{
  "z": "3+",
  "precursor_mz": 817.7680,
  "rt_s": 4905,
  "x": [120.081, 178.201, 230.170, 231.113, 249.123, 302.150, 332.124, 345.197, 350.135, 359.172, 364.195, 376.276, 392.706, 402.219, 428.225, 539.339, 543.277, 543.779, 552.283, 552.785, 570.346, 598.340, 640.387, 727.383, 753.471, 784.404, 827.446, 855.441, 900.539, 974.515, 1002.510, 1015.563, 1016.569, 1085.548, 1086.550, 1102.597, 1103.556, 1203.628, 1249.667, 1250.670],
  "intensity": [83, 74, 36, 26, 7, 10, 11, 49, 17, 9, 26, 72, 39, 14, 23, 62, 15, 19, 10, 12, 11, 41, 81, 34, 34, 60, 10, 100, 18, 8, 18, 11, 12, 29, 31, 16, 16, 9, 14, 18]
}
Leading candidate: (+229.16)-N(+0.98)GPVEGAFTVFSDFLTYK(+229.16)
Confidence: high
Could also be: none close
Modified residues: a TMT 6/10/11-plex tag on the N-terminus, deamidation on N1 and a TMT 6/10/11-plex tag on K18 | Error: +1.9 ppm | Intensity explained: 79% | Cleavages seen: 16 of 17 | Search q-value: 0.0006 | From protein: Cathepsin B (Ctsb, P10605) | Precursor neutral mass: 2450.282 Da
Fragment ions:
* 376.276 = y_1
* 539.339 = y_2
* 640.387 = y_3
* 753.471 = y_4
* 900.539 = y_5
* 1015.563 = y_6
* 1102.597 = y_7
* 1249.667 = y_8
* 345.197 = b_1
* 402.219 = b_2
* 598.340 = b_4
* 727.383 = b_5
* 784.404 = b_6
* 855.441 = b_7
* 1002.510 = b_8
* 1103.556 = b_9
* 1085.548 = b_9-H2O
* 570.346 = a_4
* 827.446 = a_7
* 974.515 = a_8
* 231.113 = internal-FT-H2O
* 249.123 = internal-FT
* 332.124 = internal-FSD-H2O
* 350.135 = internal-FSD
* 120.081 = imm(F)
* 230.170 = cleaved tag
* 1016.569 = y_6 isotope
* 1086.550 = b_9-H2O isotope
* 1250.670 = y_8 isotope

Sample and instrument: Derived from Mus musculus. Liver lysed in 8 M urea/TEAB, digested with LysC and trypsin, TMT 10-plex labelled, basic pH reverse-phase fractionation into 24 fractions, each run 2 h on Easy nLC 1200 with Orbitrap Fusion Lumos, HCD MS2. Sample conditions: run type: fraction series; material: liver; genotype: Hlcs floxed; time: 24 h fasted; tmt mix: eGFP-injected control and iCre-injected Hlcs liver knockout; fraction: 4. Proteolytic enzyme: trypsin. Note that the data were acquired on Orbitrap Fusion Lumos with HCD fragmentation.